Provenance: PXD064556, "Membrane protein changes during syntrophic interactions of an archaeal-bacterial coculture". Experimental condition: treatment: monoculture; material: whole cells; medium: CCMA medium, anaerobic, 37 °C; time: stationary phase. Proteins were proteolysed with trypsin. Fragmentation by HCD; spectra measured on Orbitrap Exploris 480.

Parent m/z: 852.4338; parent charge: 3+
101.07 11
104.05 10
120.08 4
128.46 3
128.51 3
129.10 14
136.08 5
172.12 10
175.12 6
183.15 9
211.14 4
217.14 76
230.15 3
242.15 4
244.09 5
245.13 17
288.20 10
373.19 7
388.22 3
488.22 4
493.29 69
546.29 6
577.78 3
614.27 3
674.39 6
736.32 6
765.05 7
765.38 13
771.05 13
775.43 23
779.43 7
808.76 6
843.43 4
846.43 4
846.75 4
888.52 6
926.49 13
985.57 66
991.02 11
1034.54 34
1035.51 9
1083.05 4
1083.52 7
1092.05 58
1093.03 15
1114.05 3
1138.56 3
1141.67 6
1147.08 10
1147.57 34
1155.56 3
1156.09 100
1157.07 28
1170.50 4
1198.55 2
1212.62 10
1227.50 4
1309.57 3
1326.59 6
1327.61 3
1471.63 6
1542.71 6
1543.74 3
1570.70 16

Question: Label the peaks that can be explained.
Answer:
| m/z | ion |
|---|---|
| 1156.09 | y19 2+ |
| 217.14 | a2 |
| 493.29 | y8 2+ |
| 985.57 | y8 |
| 1092.05 | y18 2+ |
| 1034.54 | y17 2+ |
| 1147.57 | y19-NH3 2+ |
| 775.43 | y6 |
| 245.13 | b2 |
| 1570.70 | b13 |
| 771.05 | y19 3+ |
| 926.49 | y15 2+ |
| 101.07 | immonium Q |
| 991.02 | y16 2+ |
| 104.05 | immonium M |
| 1147.08 | y19-H2O 2+ |
| 1212.62 | y20 2+ |
| 288.20 | y2 |
| 183.15 | int PI-CO |
| 373.19 | b3 |
| 1083.52 | y18-NH3 2+ |
| 779.43 | y13 2+ |
| 175.12 | y1 |
| 1141.67 | y10 |
| 674.39 | y5 |
| 546.29 | y4 |
| 888.52 | y7 |
| 1471.63 | b12 |
| 736.32 | b12 2+ |
| 1542.71 | a13 |
| 244.09 | int QD |
| 846.43 | precursor-H2O 3+ |
| 846.75 | precursor-NH3 3+ |
| 242.15 | int IQ |
| 211.14 | int PI |
| 1083.05 | y18-H2O 2+ |
| 488.22 | b4 |
| 120.08 | immonium F |
| 388.22 | y6 2+ |
| 230.15 | int TK |
| 577.78 | b9 2+ |

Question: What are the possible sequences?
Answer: MIQDSEFFRMEGVPITKEEIR
Confidence in the match: 99%